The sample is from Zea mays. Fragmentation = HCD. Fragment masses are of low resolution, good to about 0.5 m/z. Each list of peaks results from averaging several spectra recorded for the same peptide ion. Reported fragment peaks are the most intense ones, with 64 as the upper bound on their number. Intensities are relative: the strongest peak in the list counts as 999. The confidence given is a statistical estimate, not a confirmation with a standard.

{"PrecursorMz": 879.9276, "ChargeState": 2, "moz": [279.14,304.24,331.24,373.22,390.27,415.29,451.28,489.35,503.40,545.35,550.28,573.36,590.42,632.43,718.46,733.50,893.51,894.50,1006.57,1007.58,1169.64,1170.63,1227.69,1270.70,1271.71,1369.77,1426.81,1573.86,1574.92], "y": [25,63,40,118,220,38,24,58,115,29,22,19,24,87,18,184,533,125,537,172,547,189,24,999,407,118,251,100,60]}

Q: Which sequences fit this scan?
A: GQFGVTYLC[+57.0215]TEIASGR [firm, 99%]

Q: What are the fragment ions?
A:
503.40 y5
632.43 y6
733.50 y7
893.51 y8
1006.57 y9
1169.64 y10
1270.70 y11
1426.81 y13
1573.86 y14
489.35 b5
590.42 b6
573.36 b6-NH3
373.22 b4-NH3 or y4-NH3
390.27 y4 or b4
1369.77 y12 or b12
894.50 y8 isotope
1007.58 y9 isotope
1170.63 y10 isotope
1271.71 y11 isotope
1574.92 y14 isotope

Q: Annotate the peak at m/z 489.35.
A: The ion observed at m/z 489.35 is b5. It represents the first 5 residues (GQFGV), charge 1+.

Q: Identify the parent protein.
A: Calcium-dependent protein kinase 2 (CPK2, P49101), residues 74 to 89.

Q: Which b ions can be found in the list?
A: b5 and b6.

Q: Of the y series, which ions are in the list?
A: y5, y6, y7, y8, y9, y10, y11, y13 and y14.